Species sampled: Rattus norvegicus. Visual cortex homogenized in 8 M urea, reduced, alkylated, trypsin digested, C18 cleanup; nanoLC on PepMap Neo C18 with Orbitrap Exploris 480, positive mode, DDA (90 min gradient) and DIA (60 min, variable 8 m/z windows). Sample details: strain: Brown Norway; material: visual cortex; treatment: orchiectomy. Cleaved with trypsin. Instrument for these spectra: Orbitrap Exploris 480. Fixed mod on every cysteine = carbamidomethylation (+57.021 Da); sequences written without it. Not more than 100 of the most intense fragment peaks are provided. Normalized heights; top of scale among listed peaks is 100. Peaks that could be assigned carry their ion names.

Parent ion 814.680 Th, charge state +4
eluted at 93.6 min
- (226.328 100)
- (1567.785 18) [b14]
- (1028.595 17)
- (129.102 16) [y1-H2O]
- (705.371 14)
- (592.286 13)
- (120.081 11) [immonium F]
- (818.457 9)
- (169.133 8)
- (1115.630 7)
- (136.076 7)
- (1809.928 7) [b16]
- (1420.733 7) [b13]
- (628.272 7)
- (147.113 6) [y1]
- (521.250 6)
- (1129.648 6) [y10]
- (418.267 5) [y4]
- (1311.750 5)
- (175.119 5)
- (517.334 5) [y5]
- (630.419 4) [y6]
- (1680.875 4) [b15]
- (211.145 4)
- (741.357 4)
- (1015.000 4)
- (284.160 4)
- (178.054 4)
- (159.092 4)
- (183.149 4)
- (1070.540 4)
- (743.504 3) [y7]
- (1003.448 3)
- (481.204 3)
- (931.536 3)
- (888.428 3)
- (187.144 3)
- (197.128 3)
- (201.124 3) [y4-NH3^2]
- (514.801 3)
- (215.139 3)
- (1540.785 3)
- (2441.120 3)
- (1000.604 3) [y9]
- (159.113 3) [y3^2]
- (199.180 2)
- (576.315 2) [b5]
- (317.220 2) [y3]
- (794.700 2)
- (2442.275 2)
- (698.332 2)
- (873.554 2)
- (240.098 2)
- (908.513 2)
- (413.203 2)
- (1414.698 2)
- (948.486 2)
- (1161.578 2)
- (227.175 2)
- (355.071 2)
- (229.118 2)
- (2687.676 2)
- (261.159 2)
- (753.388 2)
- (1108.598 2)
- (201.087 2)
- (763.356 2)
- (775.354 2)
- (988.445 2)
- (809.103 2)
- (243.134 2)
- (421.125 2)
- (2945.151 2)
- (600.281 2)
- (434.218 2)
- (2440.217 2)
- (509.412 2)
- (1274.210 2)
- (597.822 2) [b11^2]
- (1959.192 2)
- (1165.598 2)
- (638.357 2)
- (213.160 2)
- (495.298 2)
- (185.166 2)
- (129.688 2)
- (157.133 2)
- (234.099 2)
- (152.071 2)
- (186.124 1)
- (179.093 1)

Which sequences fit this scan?
TKQFAPIHAEAPEFIEMSVEQEILVTGIK
ID confidence: 0.99

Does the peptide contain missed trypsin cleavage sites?
missed=1; after K2.

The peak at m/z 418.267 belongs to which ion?
That's y4 at m/z 418.267, in other words the last 4 residues (TGIK), charge 1+.

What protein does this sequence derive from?
ATP synthase F(1) complex catalytic subunit beta, mitochondrial (Atp5f1b, P10719), residues 160 to 188 (shared; other genes: 1).

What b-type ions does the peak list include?
b5, b11, b13, b14, b15 and b16.